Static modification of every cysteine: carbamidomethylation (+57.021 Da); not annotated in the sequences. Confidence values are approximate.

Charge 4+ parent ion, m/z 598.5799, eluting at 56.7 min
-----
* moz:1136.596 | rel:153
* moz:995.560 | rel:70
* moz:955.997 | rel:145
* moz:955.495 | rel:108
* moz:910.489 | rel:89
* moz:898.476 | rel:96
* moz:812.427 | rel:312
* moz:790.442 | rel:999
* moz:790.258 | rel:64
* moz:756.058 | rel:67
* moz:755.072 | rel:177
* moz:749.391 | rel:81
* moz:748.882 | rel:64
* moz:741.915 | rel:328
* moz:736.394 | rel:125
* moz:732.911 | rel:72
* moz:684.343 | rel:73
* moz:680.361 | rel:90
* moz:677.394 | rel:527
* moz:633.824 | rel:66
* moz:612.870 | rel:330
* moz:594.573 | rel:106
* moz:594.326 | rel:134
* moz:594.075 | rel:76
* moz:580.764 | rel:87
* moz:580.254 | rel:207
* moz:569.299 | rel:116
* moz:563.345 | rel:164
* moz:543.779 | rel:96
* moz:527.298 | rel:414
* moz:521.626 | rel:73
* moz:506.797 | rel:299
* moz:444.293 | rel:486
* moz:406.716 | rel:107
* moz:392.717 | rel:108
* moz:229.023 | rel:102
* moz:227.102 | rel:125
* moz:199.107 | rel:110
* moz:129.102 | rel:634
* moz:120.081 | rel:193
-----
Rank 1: KGPAKNSEPEEVIPSRLDIRVG, 90%
Modified residues: none
Chemical formula: C103H175N31O34
Bonds covered: 10 of 21
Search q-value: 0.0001
From protein: Tyrosine--tRNA ligase, cytoplasmic (YARS1, P54577)
Protein positions: 352-373
Taxon: Homo sapiens
Order taken from the database: G2-K5, S7-E8, P14-D18, I19-G22
Fragment matches: 444.293 [y4], 506.797 [y9++], 563.345 [y10++ +I], 612.870 [y11++ +V], 677.394 [y12++ +E], 741.915 [y13++ +E], 790.442 [y14++ +P], 527.298 [y14+++], 898.476 [y16++ +SE], 955.495 [y17++ +N], 755.072 [y21+++], 812.427 [b8], 406.716 [b8++], 633.824 [b12++], 995.560 [y9-NH3], 732.911 [y13-H2O++], 594.075 [precursor-H2O++++], 594.326 [precursor-NH3++++], 199.107 [internal-EP-CO], 227.102 [internal-EP], 569.299 [internal-PSRLD], 594.573 [precursor-NH3++++ 13C], 955.997 [y17++ 13C]

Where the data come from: The sample comes from Homo sapiens. Recorded for this sample: material: frontal cortex; clinical group: Alzheimer's disease. The proteins had been digested by Lys-N. Peptides were fragmented with HCD and the spectra were recorded on Orbitrap Eclipse.